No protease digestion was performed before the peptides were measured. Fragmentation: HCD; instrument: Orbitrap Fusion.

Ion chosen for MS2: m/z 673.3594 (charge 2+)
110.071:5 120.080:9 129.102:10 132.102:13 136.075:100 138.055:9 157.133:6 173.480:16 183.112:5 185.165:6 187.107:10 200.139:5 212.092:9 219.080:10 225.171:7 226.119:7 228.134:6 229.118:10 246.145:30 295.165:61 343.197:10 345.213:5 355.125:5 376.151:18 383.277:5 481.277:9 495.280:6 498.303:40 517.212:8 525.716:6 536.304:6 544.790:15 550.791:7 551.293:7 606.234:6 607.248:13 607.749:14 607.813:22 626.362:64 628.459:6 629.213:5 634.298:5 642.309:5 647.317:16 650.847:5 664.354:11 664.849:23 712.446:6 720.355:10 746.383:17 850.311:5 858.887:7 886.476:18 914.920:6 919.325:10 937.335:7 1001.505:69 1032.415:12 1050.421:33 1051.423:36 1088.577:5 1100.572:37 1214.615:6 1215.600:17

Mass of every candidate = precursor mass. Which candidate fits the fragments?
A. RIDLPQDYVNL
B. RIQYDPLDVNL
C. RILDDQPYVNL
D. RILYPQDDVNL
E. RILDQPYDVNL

E
Count the b and y ions that match: 9 for A, 9 for B, 10 for C, 10 for D and 13 for E.

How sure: high
Labelled peaks: 132.102 (y1) | 246.145 (y2) | 345.213 (y3) | 720.355 (y6) | 383.277 (b3) | 498.303 (b4) | 626.362 (b5) | 886.476 (b7) | 1001.505 (b8) | 1100.572 (b9) | 550.791 (b9²⁺) | 1214.615 (b10) | 607.813 (b10²⁺) | 228.134 (y2-H2O) | 229.118 (y2-NH3) | 481.277 (b4-NH3) | 664.354 (prec-H2O²⁺) | 664.849 (prec-NH3²⁺) | 226.119 (internal QP) | 376.151 (internal PYD) | 136.075 (immonium Y) | 551.293 (b9²⁺ isotope)
Likely also present: AM[Oxidation]MQQDESIYL (2+), giving 219.080 (b2) | 295.165 (y2) | 495.280 (y4) | 606.234 (b5) | 850.311 (b7) | 937.335 (b8) | 1050.421 (b9)